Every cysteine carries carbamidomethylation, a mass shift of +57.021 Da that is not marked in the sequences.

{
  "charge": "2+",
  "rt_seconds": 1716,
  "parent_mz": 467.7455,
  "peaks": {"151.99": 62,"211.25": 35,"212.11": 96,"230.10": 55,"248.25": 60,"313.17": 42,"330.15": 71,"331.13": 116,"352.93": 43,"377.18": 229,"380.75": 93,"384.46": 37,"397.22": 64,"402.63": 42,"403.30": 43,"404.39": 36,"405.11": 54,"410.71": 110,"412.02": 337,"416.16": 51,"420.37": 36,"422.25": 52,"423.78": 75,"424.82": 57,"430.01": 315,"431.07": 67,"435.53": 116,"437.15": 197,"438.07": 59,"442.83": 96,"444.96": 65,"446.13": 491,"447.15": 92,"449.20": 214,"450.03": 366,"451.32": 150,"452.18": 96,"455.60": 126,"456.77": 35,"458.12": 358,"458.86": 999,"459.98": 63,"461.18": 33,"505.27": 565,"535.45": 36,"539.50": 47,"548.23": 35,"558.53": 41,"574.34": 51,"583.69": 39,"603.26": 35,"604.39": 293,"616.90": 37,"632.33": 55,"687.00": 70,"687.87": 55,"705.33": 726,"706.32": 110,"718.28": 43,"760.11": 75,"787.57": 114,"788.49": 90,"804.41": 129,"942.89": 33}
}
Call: (+43.01)-SVTVQETK, 80%
Fragment annotation: 212.11 is b(2)-18 | 248.25 is y(2) | 313.17 is b(3)-18 | 331.13 is b(3) | 377.18 is y(3) | 458.86 is precursor-18^2 | 505.27 is y(4) | 604.39 is y(5) | 705.33 is y(6) | 706.32 is y(6) iso1 | 804.41 is y(7)

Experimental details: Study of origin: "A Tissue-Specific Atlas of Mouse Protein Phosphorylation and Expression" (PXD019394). Organism of origin: Mus musculus. Protein cleavage by trypsin. MS/MS on LTQ Orbitrap, fragmentation by CID. MS2 resolution: low (0.5 m/z tolerance).